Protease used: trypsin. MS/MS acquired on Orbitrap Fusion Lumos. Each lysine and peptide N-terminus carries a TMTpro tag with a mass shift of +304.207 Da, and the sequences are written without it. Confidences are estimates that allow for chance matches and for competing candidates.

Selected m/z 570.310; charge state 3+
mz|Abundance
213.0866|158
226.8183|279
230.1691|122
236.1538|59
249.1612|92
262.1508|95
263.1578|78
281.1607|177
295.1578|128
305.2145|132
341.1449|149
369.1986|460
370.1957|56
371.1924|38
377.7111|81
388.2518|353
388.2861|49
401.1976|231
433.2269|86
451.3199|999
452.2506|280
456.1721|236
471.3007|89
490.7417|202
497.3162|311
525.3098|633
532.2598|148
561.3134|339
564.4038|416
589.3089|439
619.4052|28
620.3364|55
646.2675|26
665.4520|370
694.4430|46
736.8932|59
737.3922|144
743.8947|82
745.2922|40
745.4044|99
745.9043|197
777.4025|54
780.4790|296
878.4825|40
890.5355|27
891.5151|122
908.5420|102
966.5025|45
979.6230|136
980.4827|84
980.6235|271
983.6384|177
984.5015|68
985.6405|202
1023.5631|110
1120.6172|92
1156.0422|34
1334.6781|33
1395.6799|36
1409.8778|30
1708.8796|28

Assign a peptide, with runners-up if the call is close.
M[Oxidation]HPDQDTLK (0.99)

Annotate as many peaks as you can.
451.32 y1+ | 525.31 b2-CH4SO+ | 589.31 b2+ | 564.40 y2+ | 665.45 y3+ | 561.31 a2+ | 780.48 y4+ | 452.25 b1+ | 456.17 internal-PDQD | 401.20 b4++ | 341.14 internal-PDQ | 737.39 b4-CH4SO+ | 305.21 whole tag | 295.16 b2++ | 891.52 y5-NH3+ | 1023.56 y6+ | 908.54 y5+ | 1120.62 y7+ | 980.48 b6-CH4SO+ | 620.34 y8-H2O++

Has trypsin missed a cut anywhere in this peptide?
Zero.

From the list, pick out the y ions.
y1, y2, y3, y4, y5, y6 and y7.

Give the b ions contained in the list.
b1, b2 and b4.